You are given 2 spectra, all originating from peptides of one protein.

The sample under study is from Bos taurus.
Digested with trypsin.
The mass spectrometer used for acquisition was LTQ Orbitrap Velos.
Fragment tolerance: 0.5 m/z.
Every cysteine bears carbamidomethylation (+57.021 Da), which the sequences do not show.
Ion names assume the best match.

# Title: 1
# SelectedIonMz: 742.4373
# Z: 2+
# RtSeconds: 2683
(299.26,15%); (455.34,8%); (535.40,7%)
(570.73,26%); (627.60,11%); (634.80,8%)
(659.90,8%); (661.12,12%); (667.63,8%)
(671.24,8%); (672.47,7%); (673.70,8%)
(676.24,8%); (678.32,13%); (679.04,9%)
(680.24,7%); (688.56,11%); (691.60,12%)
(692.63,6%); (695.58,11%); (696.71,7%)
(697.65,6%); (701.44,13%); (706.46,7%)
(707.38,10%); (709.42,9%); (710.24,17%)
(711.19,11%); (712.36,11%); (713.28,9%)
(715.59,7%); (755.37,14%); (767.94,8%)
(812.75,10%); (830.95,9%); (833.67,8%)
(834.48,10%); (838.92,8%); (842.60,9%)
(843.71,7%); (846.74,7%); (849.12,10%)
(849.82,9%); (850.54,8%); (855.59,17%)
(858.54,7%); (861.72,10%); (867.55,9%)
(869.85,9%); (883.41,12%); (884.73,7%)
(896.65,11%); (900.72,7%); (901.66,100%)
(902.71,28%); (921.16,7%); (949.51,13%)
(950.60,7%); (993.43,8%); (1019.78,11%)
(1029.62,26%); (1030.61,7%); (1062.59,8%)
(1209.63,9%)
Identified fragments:
ion	m/z
y4	535.40
y6	691.60
y8	901.66
y9	1029.62
y11++	661.12
b3	455.34
b7	850.54
b8	949.51
b9	1062.59
b10	1209.63
y8-NH3	884.73
a2	299.26
y6 M+1	692.63
y8 M+1	902.71
b8 M+1	950.60
y9 M+1	1030.61
Candidates: {"YYQKPIGVLFKK": 0.99}

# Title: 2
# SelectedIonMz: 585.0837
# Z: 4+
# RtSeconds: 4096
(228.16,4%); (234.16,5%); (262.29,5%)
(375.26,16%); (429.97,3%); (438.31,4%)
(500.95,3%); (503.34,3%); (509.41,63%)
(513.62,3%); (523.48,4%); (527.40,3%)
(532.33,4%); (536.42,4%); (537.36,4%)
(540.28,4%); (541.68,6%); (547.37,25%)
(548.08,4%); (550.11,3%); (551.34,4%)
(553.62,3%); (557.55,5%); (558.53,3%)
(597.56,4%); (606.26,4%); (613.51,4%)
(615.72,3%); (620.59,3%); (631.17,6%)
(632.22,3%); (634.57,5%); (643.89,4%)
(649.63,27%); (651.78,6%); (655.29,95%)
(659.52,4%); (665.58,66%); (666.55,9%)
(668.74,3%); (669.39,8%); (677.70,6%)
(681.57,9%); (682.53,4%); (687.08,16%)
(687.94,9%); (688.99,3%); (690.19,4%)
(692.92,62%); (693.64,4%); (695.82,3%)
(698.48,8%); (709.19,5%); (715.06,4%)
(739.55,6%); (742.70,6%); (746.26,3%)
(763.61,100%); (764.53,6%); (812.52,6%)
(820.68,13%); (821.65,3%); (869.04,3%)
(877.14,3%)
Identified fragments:
ion	m/z
y11++	665.58
y13++	763.61
y13+++	509.41
y14++	820.68
y14+++	547.37
y17+++	655.29
y18+++	692.92
b3	375.26
b6	698.48
b7	812.52
y4-NH3	536.42
a2	234.16
y18-H2O+++ or y18-NH3+++	687.08
Candidates: {"NFIPLLNPVSQDFVSLLHKR": 0.99}

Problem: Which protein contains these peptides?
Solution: Cholesterol side-chain cleavage enzyme, mitochondrial (CYP11A1, P00189).

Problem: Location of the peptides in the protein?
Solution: YYQKPIGVLFKK (132-143), NFIPLLNPVSQDFVSLLHKR (166-185).

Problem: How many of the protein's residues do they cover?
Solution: 6% of the sequence (32 out of 520 residues).